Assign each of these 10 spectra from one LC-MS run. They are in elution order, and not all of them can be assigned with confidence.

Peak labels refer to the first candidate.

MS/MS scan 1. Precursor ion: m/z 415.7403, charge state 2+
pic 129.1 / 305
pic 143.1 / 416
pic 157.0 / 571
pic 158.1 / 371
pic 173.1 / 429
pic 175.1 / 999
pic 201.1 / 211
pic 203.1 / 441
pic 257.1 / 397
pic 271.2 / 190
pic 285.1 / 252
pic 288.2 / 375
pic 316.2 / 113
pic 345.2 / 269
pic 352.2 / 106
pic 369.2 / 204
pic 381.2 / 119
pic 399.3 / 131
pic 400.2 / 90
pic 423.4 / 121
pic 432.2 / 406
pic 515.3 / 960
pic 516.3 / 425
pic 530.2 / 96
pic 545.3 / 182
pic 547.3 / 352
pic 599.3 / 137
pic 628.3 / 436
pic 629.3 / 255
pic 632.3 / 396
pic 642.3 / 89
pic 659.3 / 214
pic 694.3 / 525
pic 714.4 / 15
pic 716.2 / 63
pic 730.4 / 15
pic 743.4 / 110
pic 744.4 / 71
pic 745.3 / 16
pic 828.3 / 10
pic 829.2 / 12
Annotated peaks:
y1 +R	175.1
y4 +VQL	515.3
y5 +I	628.3
y6 +D	743.4
b2 +SD	203.1
b3 +I	316.2
y1-H2O	157.0
y2-NH3	271.2
y3-NH3	399.3
y2 or a3	288.2
y4 M+1	516.3
Suggested sequence: SDIVQLR
Estimated confidence: moderate, 80%
Also possible: something else (very low, 20%)

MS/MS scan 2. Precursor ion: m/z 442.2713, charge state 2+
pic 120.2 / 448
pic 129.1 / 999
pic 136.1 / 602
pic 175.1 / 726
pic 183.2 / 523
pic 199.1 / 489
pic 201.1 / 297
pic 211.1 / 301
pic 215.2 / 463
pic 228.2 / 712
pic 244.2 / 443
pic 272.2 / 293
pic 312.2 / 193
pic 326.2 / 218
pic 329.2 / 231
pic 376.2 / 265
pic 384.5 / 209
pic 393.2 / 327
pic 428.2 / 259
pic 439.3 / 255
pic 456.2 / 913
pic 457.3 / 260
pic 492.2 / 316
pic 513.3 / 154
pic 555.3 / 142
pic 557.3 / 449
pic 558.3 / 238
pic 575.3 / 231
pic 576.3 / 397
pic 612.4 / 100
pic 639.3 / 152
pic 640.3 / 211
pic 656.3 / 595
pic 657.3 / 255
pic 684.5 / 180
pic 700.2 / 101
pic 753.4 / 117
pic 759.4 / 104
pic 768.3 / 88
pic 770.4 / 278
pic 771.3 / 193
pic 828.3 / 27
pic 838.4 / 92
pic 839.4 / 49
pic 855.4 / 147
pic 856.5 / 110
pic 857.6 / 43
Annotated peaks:
y1 +R	175.1
y4 +PLA	456.2
y5 +T	557.3
y6 +V	656.3
y7 +N	770.4
b2 +LN	228.2
b4 +VT	428.2
y7-NH3	753.4
b2-NH3	211.1
y4 M+1	457.3
y6 M+1	657.3
Suggested sequence: LNVTPLAR
Estimated confidence: high, 90%
Matched intensity: 34%

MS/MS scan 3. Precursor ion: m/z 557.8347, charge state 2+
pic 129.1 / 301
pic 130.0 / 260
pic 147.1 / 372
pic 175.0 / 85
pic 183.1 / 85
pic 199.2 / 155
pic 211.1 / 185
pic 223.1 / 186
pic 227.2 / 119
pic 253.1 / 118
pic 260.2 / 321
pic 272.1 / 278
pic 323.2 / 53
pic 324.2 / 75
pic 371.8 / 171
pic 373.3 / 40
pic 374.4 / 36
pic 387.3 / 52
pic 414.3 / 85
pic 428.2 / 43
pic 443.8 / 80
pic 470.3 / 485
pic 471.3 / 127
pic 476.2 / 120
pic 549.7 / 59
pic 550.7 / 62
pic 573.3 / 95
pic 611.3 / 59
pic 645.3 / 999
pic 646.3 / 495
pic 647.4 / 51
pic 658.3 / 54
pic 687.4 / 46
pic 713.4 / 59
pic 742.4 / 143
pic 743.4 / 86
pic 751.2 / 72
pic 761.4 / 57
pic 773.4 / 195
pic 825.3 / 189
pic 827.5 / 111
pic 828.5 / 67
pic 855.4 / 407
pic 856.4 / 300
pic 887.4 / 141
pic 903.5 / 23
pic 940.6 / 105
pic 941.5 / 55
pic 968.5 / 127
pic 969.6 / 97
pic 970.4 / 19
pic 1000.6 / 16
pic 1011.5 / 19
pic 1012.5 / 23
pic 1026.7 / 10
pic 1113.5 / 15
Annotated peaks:
y1 +K	147.1
y2 +L	260.2
y3 +L	373.3
y5 +WQ	687.4
y7 +EA	887.4
b4	428.2
b6 +WQ	742.4
b6(2+)	371.8
b7 +L	855.4
b8 +L	968.5
y1-H2O	129.1
b2-NH3	211.1
a8	940.6
b6 M+1	743.4
Suggested sequence: KVEAWQLLK
Estimated confidence: moderate, 75%
Also possible: something else (very low, 25%)

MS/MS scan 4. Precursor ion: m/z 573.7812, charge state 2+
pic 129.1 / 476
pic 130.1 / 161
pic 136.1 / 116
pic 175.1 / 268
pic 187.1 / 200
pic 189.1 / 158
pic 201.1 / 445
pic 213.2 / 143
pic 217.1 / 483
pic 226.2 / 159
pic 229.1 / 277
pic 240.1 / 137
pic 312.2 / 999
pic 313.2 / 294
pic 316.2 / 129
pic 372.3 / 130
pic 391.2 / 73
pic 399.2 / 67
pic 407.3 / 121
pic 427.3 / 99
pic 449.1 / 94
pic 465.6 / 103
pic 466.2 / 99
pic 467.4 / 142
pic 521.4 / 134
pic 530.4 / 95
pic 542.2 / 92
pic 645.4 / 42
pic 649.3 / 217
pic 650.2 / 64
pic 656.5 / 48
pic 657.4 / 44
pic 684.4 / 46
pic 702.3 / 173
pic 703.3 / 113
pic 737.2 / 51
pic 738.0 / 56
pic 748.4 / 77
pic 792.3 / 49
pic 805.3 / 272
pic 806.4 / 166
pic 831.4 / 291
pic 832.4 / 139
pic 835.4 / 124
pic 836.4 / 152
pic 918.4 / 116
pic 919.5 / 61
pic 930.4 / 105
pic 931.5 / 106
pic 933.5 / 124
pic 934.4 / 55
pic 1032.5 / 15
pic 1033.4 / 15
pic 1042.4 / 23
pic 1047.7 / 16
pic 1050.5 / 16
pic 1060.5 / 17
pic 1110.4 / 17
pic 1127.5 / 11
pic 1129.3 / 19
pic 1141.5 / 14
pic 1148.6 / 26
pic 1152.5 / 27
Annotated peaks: none
Suggested sequence: unassigned

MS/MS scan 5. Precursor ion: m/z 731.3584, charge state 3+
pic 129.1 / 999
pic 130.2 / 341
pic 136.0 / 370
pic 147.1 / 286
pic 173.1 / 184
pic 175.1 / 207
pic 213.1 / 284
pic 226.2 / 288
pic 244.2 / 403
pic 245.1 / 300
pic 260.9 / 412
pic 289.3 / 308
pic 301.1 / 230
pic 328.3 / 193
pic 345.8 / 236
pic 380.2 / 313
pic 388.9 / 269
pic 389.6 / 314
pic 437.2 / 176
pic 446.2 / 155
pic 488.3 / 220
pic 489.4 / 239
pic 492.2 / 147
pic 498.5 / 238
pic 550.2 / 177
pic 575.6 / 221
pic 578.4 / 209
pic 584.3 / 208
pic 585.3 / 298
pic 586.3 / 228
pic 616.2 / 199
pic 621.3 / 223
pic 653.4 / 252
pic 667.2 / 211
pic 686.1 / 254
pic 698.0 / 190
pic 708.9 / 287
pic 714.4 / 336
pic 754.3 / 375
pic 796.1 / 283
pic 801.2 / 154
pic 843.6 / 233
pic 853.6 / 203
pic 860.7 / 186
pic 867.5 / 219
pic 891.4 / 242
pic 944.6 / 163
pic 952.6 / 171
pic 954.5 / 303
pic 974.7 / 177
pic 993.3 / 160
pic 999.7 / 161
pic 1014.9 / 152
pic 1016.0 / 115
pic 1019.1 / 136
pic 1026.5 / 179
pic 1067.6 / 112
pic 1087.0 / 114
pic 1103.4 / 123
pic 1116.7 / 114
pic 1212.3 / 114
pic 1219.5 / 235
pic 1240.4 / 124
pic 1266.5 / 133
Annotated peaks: none
Suggested sequence: unknown

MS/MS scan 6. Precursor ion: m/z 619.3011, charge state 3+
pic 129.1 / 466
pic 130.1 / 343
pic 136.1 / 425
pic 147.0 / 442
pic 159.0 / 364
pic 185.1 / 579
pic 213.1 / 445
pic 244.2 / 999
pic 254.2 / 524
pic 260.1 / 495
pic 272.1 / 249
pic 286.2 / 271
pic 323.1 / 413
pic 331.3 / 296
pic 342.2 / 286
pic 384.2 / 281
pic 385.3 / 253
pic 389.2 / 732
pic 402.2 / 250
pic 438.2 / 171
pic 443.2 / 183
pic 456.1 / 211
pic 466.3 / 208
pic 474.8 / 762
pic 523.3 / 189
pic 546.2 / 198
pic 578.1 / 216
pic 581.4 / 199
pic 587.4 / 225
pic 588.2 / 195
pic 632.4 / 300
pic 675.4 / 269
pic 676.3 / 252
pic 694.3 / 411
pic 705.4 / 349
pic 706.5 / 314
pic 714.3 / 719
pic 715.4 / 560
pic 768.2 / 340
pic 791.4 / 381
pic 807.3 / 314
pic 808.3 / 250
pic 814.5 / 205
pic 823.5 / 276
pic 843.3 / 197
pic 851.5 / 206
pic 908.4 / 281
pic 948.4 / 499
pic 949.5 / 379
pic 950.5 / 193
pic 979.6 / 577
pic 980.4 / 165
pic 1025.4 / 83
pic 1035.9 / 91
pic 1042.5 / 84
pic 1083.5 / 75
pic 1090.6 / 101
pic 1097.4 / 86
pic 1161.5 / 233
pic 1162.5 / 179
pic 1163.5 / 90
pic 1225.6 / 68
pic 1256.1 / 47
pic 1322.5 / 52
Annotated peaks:
y1 +K	147.0
y2 +L	260.1
y11	1025.4
y18(2+)	807.3
b2 +KD	244.2
b4 +AS	402.2
b12	1090.6
b12(2+)	546.2
y1-H2O	129.1
y15-H2O(2+)	675.4
b4-H2O or y8(2+)	384.2
Suggested sequence: KDASSSPASTASSGSSTSLK
Estimated confidence: very low, 30%
Also possible: something else (moderate, 70%)

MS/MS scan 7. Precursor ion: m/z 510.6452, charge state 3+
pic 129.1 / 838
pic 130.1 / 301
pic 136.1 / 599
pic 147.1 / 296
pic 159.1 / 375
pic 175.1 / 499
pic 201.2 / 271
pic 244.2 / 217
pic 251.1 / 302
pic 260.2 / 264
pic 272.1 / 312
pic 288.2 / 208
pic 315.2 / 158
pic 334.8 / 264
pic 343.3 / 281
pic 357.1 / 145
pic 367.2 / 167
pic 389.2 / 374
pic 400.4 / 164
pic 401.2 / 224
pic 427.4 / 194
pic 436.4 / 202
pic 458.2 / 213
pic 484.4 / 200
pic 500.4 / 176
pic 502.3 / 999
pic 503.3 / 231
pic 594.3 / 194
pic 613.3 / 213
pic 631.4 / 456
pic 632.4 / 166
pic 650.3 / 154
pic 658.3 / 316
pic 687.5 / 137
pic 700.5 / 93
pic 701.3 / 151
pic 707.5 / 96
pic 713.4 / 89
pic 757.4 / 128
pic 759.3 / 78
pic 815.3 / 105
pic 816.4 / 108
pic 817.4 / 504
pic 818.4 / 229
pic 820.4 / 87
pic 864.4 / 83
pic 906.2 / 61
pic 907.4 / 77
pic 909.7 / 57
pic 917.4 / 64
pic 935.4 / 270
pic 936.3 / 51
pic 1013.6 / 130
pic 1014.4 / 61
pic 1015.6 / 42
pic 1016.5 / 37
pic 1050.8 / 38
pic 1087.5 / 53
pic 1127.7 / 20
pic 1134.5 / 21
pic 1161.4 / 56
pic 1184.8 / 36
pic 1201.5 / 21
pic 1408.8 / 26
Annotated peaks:
y1 +R	175.1
y2 +I	288.2
y3 +I	401.2
y3(2+)	201.2
y4 +T	502.3
y5 +E	631.4
y6 +W	817.4
y8 +PV	1013.6
y11(2+) +FKL	701.3
b6	713.4
b6(2+)	357.1
y4-H2O	484.4
y6-H2O(2+)	400.4
W immonium	159.1
y4 M+1	503.3
y5 M+1	632.4
y6 M+1	818.4
y8 M+1	1014.4
Suggested sequence: KFKLPVWETIIR
Estimated confidence: very high, 99%
Matched intensity: 39%
Source protein: AH receptor-interacting protein (aip.L, A0A1L8FKJ6)
Location: 66-77

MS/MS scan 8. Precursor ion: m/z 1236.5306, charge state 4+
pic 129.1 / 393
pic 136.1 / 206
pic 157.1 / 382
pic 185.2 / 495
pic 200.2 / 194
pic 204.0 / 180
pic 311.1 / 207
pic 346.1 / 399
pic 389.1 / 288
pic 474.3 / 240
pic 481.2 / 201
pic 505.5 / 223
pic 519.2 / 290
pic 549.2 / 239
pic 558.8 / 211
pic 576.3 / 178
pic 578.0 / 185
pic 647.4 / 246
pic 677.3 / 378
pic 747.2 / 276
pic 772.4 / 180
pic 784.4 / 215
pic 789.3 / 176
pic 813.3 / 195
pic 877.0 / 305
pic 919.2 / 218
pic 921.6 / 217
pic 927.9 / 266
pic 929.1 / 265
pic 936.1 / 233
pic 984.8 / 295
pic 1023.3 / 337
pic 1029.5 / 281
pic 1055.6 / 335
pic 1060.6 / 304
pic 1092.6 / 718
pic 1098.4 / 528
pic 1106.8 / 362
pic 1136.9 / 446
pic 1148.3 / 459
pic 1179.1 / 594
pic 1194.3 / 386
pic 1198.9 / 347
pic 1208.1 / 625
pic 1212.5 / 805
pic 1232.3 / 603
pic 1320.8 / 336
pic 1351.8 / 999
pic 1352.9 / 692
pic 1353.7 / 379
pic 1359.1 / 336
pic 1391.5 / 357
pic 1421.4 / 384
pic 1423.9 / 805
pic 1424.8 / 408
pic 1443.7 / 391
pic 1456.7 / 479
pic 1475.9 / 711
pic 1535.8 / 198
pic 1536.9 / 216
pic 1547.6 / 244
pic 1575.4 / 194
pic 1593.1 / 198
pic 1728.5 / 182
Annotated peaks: none
Suggested sequence: no confident match

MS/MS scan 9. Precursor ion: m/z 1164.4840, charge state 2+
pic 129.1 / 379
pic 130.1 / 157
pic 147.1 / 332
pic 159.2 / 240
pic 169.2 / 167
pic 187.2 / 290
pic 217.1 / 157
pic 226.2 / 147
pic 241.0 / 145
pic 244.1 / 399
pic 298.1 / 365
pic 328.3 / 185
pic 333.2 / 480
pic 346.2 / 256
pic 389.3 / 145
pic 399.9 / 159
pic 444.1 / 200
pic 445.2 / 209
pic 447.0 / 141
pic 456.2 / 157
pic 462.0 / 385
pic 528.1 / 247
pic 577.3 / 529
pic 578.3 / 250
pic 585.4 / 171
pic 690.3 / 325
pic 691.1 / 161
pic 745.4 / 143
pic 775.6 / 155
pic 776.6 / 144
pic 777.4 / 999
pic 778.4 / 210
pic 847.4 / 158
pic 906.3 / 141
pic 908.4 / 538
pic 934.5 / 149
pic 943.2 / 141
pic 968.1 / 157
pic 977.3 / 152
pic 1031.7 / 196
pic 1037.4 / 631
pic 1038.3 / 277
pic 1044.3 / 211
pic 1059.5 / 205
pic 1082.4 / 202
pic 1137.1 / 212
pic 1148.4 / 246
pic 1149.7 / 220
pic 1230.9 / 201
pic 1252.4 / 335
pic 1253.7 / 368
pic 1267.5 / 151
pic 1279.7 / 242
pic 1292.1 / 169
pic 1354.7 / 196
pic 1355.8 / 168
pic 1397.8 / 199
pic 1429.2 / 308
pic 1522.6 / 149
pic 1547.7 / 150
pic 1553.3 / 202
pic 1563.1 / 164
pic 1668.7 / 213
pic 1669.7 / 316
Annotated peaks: none
Suggested sequence: no confident match

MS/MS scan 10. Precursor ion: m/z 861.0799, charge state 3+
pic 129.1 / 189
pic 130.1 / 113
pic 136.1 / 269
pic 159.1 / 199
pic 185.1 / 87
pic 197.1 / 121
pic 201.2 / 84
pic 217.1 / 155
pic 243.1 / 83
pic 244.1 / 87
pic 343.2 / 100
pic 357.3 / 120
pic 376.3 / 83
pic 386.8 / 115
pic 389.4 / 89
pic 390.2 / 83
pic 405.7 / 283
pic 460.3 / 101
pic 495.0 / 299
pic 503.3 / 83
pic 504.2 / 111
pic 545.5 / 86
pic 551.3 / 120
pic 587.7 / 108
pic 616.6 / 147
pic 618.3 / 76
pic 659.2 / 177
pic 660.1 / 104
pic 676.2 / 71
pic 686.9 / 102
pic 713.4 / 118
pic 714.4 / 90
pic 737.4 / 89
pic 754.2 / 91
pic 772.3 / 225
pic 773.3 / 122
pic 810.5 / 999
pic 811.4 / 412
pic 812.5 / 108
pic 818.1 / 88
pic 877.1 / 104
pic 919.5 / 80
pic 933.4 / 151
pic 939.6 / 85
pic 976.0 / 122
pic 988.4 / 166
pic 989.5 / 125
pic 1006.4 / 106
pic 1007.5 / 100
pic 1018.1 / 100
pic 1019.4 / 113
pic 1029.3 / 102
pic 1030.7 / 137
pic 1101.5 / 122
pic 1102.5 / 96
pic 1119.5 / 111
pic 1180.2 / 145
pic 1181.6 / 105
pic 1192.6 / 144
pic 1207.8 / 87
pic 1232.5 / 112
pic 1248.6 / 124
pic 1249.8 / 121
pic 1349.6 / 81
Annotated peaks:
y3 +TLR	389.4
y7	713.4
y7(2+)	357.3
y8 +P	810.5
y8(2+)	405.7
y12	1248.6
y13 +T	1349.6
b6	659.2
b7 +I	772.3
b7(2+)	386.8
b8 +F	919.5
b8(2+)	460.3
b9 +S	1006.4
b10 +L	1119.5
b11 +L	1232.5
b9-H2O	988.4
b13-H2O(2+)	686.9
b10-H2O or y20(2+)	1101.5
Y immonium	136.1
b7 M+1	773.3
y8 M+1	811.4
b9-H2O M+1	989.5
y12 M+1	1249.8
Suggested sequence: HGGEDYIFSLLTGYCDPPAGVTLR
Estimated confidence: low, 45%
Also possible: HGGEDYIFSLLTGYCDPPAGVTIR (low, 45%)
I/L variants: identical fragment masses.

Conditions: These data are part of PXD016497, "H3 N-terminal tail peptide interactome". Source species: Xenopus laevis. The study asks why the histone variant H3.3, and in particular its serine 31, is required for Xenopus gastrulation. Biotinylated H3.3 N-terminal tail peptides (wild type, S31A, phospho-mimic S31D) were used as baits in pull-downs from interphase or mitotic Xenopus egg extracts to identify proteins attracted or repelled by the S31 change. Sample conditions: material: egg extract; extract: biotinylated H3.3 N-terminal tail peptide pull-down, streptavidin beads. The sample was digested using trypsin. Mass spectrometer: Orbitrap Fusion. Fragmentation method: HCD. Fragment m/z values are accurate only to about 0.5.